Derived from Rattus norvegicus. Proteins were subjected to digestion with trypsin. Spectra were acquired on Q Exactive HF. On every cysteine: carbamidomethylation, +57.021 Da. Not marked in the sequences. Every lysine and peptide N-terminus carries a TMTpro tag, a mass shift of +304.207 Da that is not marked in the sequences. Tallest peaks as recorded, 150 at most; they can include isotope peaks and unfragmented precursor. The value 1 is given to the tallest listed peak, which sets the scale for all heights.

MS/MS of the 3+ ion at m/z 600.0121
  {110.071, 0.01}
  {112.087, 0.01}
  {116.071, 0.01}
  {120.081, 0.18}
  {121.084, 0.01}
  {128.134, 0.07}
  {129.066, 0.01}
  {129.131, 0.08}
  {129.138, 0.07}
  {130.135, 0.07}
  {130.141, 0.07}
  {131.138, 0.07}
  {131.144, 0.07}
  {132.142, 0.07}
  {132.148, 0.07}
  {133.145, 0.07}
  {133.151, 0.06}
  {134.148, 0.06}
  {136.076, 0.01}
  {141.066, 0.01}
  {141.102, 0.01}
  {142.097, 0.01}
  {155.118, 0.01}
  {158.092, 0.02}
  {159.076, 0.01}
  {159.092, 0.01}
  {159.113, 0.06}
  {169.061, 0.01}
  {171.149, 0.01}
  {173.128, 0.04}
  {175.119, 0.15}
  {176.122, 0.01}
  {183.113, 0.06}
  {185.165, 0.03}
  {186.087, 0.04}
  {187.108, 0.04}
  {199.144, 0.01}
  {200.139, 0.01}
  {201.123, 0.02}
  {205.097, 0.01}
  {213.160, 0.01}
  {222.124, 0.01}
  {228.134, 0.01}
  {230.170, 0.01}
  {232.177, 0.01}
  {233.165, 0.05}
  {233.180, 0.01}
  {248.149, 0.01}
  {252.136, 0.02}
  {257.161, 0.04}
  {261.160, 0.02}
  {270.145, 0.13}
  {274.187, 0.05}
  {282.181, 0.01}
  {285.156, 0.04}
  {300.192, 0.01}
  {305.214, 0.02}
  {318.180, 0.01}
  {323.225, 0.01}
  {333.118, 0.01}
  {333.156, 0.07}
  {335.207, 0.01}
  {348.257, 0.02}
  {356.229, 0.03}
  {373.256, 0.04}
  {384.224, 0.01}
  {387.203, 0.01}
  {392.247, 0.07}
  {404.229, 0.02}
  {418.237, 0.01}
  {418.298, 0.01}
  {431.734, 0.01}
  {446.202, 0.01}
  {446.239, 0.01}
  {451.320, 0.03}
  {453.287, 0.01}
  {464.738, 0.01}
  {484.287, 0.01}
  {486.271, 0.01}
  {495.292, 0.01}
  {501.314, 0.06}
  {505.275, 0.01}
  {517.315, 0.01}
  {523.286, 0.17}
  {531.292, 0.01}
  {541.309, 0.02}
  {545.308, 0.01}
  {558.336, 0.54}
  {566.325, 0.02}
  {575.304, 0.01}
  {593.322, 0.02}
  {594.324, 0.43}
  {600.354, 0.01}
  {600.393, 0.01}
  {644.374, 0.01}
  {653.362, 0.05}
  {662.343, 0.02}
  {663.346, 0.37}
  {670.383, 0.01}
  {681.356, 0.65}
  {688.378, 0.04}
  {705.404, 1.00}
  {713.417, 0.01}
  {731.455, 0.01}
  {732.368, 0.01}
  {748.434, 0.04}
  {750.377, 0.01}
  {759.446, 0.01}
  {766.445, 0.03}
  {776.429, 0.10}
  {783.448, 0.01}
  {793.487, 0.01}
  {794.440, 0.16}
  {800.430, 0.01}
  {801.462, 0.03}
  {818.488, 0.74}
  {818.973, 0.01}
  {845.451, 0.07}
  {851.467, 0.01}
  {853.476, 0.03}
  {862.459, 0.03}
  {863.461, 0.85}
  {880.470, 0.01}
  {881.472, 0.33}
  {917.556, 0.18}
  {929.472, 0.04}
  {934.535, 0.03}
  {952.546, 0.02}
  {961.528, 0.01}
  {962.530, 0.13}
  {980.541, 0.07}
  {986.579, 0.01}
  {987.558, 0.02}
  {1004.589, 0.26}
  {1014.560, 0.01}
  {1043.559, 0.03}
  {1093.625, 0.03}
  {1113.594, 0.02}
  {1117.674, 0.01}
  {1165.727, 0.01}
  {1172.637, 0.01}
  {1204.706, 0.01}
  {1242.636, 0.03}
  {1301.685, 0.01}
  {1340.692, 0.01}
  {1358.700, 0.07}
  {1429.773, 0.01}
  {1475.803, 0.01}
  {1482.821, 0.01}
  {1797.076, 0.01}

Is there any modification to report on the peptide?
No, none.

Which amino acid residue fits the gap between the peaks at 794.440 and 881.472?
For a gap of 87.032, the match is serine (S), with residue mass 87.032.

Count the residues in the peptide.
Peptide length = 14 residues.

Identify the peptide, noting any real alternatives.
SMASLSVLFGQVVR (near certain)

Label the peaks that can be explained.
imm(R-NH3) (112.087); imm(F) (120.081); imm(F) iso1 (121.084); reporter ion (128.134); reporter ion (129.131); reporter ion (129.138); reporter ion (130.135); reporter ion (130.141); reporter ion (131.138); reporter ion (131.144); reporter ion (132.142); reporter ion (132.148); reporter ion (133.145); reporter ion (133.151); reporter ion (134.148); internal-AS-H2O (141.066); y1-NH3 (158.092); internal-AS (159.076); internal-SV-CO (159.113); internal-VV-CO (171.149); internal-SL-CO (173.128); y1 (175.119); y1 iso1 (176.122); internal-SL-H2O (183.113); internal-VL-CO (185.165); internal-GQ (186.087); internal-SV (187.108); internal-VV (199.144); internal-QV-CO (200.139); internal-SL (201.123); internal-FG (205.097); internal-VL (213.160); internal-QV (228.134); internal-LF-CO (233.165); y2-NH3 (257.161); internal-LF (261.160); y2 (274.187); internal-LSV-H2O (282.181); internal-GQV (285.156); internal-LSV (300.192); whole tag (305.214); internal-LFG (318.180); internal-FGQ (333.156); y3-NH3 (356.229); y3 (373.256); internal-GQVV (384.224); b1 (392.247); internal-LFGQ (446.239); y4-NH3 (484.287); a2 (495.292); y4 (501.314); b2-H2O (505.275); b2 (523.286); y5-NH3 (541.309); y5 (558.336); a3 (566.325); b3 (594.324); a4 (653.362); b4-H2O (663.346); b4 (681.356); y6-NH3 (688.378); y6 (705.404); a5 (766.445); b5-H2O (776.429); b5 (794.440); y7-NH3 (801.462); y7 (818.488); a6 (853.476); b6-H2O (863.461); b6 (881.472); y8 (917.556); a7 (952.546); b7-H2O (962.530); b7 (980.541); y9-H2O (986.579); y9-NH3 (987.558); y9 (1004.589); b8 (1093.625); y10 (1117.674); y11 (1204.706)

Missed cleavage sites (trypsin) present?
No, none.